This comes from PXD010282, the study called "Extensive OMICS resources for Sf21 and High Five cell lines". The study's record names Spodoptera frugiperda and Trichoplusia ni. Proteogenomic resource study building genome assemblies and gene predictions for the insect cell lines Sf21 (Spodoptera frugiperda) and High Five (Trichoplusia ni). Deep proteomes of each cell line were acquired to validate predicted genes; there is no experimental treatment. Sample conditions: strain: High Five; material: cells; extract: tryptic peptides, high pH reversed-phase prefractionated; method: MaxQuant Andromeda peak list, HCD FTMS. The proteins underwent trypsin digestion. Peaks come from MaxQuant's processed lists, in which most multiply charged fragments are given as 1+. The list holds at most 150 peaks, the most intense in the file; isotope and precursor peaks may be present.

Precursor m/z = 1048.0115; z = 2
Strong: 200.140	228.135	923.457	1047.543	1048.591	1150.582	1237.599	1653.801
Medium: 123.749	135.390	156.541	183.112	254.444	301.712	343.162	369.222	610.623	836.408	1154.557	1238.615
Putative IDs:
1) NLDVTDSISNLSAQSSSTQK (90%)
Modified residues: none
Calculated mass: 2094.0077 Da
Error: +0.4 ppm
Backbone bonds with an ion: 7 of 19
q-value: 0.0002
Protein: Leucine-rich repeat-containing protein DDB_G0290503 isoform X1 (LOC113509037, A0A7E5X4E8)
Position in protein: 1135-1154
Protein's organism: Trichoplusia ni
Observed mass: 2094.008 Da
Stretches of unproven order: N1-L2, T5-I8, N10-L11, A13-K20
Annotation: 1237.60 (y12), 228.14 (b2), 923.46 (y9), 200.14 (a2), 1653.80 (y16), 1150.58 (y11), 343.16 (b3), 836.41 (y8), 1154.56 (b11-H2O)